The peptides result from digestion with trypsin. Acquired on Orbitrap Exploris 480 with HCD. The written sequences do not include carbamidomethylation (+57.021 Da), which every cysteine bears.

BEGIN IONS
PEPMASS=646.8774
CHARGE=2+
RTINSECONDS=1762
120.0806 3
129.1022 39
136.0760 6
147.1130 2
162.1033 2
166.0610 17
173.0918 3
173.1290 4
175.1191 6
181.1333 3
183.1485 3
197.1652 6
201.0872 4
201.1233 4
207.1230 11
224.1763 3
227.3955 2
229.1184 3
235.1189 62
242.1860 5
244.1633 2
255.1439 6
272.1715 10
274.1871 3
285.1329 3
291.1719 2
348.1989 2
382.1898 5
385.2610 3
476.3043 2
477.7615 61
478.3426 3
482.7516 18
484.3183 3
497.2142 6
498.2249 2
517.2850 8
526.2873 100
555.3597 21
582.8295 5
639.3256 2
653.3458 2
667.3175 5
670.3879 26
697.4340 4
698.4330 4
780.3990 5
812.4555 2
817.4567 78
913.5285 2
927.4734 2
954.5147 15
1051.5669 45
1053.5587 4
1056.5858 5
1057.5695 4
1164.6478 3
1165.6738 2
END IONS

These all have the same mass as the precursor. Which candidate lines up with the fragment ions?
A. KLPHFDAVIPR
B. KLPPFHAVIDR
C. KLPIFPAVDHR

KLPHFDAVIPR, option A.

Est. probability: 99%
Fragment ions:
120.08 → immonium F
175.12 → y1
207.12 → internal PH-CO
224.18 → b2-H2O
235.12 → internal PH
242.19 → b2
255.14 → y2-NH3
272.17 → y2
285.13 → internal HF
382.19 → internal PHF
477.76 → y8^2
497.21 → internal PHFD
517.29 → y9-H2O^2
526.29 → y9^2
555.36 → y5
582.83 → y10^2
667.32 → internal PHFDAV
670.39 → y6
817.46 → y7
954.51 → y8
1051.57 → y9
1164.65 → y10